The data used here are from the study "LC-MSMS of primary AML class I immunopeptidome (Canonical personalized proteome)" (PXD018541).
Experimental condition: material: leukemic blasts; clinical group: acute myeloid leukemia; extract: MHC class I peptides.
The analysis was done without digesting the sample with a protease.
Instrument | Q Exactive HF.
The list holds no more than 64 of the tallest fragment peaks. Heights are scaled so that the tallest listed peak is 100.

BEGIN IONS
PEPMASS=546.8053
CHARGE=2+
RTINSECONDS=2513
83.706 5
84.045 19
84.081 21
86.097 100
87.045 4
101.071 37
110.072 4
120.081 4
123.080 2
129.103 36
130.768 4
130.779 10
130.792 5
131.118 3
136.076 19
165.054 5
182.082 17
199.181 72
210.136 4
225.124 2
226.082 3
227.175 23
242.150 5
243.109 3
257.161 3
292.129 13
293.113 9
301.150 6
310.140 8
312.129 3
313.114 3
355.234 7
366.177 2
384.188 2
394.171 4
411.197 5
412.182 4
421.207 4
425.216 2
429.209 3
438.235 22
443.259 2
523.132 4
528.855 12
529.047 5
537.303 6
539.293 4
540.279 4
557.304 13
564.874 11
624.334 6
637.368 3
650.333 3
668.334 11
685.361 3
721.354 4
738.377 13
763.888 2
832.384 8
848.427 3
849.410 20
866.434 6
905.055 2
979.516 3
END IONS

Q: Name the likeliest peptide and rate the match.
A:
  LLQNSVKQY 99%

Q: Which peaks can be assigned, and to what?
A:
- imm. Q-NH3, 84.045
- imm. K-NH3, 84.081
- imm. L/I, 86.097
- imm. Q, 101.071
- imm. Y, 136.076
- y1, 182.082
- a2, 199.181
- b2, 227.175
- internal LQ, 242.150
- internal QN, 243.109
- internal KQ, 257.161
- y2-H2O, 292.129
- y2-NH3, 293.113
- internal NSV, 301.150
- y2, 310.140
- b3, 355.234
- y3-NH3, 421.207
- internal QNSV, 429.209
- y3, 438.235
- internal SVKQ, 443.259
- y4, 537.303
- y5, 624.334
- b6-H2O, 637.368
- y6-NH3, 721.354
- y6, 738.377
- y7-H2O, 848.427
- y7-NH3, 849.410
- y7, 866.434
- y8, 979.516

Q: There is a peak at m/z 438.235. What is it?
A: m/z 438.235 represents y3, namely the last 3 residues (KQY), charge 1+.